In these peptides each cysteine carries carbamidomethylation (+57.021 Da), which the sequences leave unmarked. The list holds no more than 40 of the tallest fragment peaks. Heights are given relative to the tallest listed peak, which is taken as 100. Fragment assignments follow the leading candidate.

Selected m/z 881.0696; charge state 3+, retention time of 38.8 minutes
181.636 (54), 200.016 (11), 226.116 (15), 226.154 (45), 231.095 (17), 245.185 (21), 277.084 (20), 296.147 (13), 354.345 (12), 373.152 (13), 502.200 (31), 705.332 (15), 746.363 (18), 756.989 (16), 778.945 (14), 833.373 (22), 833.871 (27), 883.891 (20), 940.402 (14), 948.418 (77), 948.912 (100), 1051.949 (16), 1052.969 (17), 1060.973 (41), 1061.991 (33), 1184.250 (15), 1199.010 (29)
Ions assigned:
- 231.10: b2
- 245.19: y2
- 373.15: internal PQM[+15.9949]
- 746.36: y6
- 883.89: b15++
- 948.42: b16++
- 948.91: b16++ 13C
- 1051.95: b18-H2O++
- 1060.97: b18++
- 1199.01: b20++
Proposed peptide: TEPKPEFTPETEHNEEPQM[+15.9949]ELL
Confidence in the match: about even
Precursor neutral mass: 2640.187 Da

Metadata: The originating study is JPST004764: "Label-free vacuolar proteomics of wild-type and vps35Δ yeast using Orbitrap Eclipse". Source organism: Saccharomyces cerevisiae. Conditions of this sample: strain: BY4741; material: isolated vacuoles; genotype: vps35 deletion; time: stationary phase. Protease: trypsin. Measured on Orbitrap Eclipse (HCD).